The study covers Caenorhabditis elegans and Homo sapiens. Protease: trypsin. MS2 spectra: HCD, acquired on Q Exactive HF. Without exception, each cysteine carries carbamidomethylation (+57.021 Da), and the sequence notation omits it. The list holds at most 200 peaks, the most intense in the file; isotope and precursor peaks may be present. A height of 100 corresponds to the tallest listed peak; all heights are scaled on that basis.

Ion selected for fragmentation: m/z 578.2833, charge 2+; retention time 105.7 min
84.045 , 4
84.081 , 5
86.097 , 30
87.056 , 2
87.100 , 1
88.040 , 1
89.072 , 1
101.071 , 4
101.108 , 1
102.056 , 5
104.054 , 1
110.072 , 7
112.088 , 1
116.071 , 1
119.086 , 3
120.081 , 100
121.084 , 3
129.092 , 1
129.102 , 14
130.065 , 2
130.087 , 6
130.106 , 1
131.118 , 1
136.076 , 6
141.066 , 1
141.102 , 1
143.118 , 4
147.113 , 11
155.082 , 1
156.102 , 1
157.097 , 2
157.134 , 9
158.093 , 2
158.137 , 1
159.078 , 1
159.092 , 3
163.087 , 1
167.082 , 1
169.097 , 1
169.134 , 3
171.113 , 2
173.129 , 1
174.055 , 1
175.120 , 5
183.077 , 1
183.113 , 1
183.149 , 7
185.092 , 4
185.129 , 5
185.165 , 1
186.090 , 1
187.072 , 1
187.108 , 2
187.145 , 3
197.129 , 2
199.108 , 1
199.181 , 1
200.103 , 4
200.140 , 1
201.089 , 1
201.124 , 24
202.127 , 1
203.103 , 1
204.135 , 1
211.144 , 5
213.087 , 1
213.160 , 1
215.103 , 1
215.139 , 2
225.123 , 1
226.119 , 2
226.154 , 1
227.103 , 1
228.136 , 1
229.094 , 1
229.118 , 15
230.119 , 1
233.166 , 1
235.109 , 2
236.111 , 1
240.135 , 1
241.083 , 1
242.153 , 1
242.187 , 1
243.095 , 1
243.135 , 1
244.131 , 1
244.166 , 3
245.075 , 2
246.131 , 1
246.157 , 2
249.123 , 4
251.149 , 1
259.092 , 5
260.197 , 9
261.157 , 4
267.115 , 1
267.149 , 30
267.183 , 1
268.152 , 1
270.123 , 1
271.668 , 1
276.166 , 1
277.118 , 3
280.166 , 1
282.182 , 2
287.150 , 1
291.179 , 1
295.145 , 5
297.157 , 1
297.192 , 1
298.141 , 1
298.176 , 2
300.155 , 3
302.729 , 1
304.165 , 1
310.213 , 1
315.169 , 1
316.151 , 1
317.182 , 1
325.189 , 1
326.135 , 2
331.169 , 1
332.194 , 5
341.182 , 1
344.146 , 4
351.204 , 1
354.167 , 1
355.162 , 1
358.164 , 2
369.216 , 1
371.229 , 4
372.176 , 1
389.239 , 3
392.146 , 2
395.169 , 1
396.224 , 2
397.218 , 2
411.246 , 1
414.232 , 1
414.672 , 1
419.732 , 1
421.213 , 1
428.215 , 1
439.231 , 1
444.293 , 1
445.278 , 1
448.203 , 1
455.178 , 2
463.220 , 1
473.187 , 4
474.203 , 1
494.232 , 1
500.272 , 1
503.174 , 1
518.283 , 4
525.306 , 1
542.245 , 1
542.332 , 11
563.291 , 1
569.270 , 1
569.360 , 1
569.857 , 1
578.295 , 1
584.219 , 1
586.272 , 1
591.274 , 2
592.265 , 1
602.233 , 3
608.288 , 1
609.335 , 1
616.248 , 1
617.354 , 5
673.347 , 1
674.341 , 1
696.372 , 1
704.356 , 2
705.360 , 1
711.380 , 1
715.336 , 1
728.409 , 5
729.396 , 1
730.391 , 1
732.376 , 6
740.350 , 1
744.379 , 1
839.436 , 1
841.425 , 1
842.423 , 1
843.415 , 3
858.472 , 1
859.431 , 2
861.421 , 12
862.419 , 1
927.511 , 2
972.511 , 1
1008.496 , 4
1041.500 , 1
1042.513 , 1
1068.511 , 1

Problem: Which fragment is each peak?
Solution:
147.113 y1
260.197 y2
389.239 y3
518.283 y4
617.354 y5
732.376 y6
861.421 y7
1008.496 y8
295.145 b2
129.102 y1-H2O
130.087 y1-NH3
242.187 y2-H2O
371.229 y3-H2O
500.272 y4-H2O
843.415 y7-H2O
267.149 a2
187.108 internal-DV-CO
201.124 internal-VE-CO
215.103 internal-DV
215.139 internal-EL-CO
225.123 internal-EL-H2O
229.118 internal-VE
241.083 internal-EE-H2O
243.135 internal-EL
245.075 internal-ED
249.123 internal-FE-CO
259.092 internal-EE
277.118 internal-FE
326.135 internal-EDV-H2O
344.146 internal-EDV
354.167 internal-EEL-H2O
358.164 internal-VEE
372.176 internal-EEL
392.146 internal-FED
473.187 internal-EDVE
84.045 Imm-E-H2O
84.081 Imm-K-NH3
86.097 Imm-L/I
88.040 Imm-D
101.108 Imm-K
102.056 Imm-E
120.081 Imm-F
87.100 Imm-L/I isotope
121.084 Imm-F isotope
130.106 y1-H2O isotope
202.127 internal-VE-CO isotope
268.152 a2 isotope
862.419 y7 isotope

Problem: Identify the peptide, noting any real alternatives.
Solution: FFEDVEELK
Match probability: 99%
Lower-ranked matches: -